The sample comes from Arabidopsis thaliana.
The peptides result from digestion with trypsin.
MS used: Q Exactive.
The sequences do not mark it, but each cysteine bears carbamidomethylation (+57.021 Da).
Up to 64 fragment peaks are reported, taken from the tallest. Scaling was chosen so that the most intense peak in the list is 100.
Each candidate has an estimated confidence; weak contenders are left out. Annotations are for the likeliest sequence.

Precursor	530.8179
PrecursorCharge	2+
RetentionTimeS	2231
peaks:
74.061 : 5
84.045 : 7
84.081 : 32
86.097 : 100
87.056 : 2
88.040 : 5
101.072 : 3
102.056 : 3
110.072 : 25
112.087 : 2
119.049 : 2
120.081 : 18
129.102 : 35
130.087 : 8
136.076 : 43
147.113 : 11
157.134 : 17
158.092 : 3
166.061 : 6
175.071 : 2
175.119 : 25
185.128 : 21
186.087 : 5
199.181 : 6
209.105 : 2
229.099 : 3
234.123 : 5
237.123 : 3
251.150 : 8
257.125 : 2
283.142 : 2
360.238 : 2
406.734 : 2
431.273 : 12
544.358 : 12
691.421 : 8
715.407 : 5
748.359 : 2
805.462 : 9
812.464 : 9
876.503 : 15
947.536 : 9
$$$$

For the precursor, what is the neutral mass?
Applying (m/z − 1.00728) × 2 yields 1059.621 Da.

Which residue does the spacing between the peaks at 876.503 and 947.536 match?
It works out to 71.033, which fits alanine (A) (residue mass 71.037).

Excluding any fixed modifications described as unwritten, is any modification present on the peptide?
Negative.

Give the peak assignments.
L/I immonium 86.097; K-NH3 immonium 84.081; y1 175.119; b2 185.128; F immonium 120.081; a2 157.134; y8 876.503; y4 431.273; y5 544.358; y9 947.536; y7 805.462; y6 691.421; AN internal 186.087; y1-NH3 158.092; N immonium 87.056; y3 360.238; AAN internal 257.125; R-NH3 immonium 112.087

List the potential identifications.
IAANFIAGKR (confidence 99%)

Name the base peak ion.
The signal at m/z 86.097 corresponds to L/I immonium, namely the immonium ion of leucine or isoleucine.

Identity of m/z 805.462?
That peak, m/z 805.462, is y7: the last 7 residues (NFIAGKR), charge 1+.